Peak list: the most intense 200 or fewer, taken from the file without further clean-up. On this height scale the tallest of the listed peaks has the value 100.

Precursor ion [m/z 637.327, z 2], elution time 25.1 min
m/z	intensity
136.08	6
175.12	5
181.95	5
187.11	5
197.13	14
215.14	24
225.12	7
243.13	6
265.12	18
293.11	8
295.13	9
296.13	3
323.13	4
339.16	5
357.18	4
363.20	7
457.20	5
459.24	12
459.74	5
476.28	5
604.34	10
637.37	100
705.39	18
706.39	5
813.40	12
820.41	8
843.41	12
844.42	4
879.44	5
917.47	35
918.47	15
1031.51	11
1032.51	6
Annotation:
y1 175.12
y3 363.20
y4 476.28
y6 604.34
y7 705.39
y8 820.41
y9 917.47
y9^2 459.24
y10 1031.51
b2 243.13
b3 357.18
b2-H2O 225.12
b3-H2O 339.16
a2 215.14
y9^2 iso1 459.74
y7 iso1 706.39
y9 iso1 918.47
y10 iso1 1032.51
Suggested sequence: EINPDTGAISTR
How sure: fairly high, 90%
Formula: C52H88N16O21; Share of listed intensity explained: 47%; Bonds covered: 8 of 11; Protein match: Cadherin-1 (CDH1, P12830); Residues: 534-545; Cleavage: one end was not made by the enzyme

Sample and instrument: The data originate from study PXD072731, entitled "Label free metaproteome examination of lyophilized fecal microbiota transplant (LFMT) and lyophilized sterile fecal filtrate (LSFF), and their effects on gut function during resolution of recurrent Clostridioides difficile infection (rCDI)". The sample under study is from Homo sapiens. The enzyme used for digestion was trypsin. The fragmentation method was HCD, and the measurements were made on Orbitrap Exploris 480.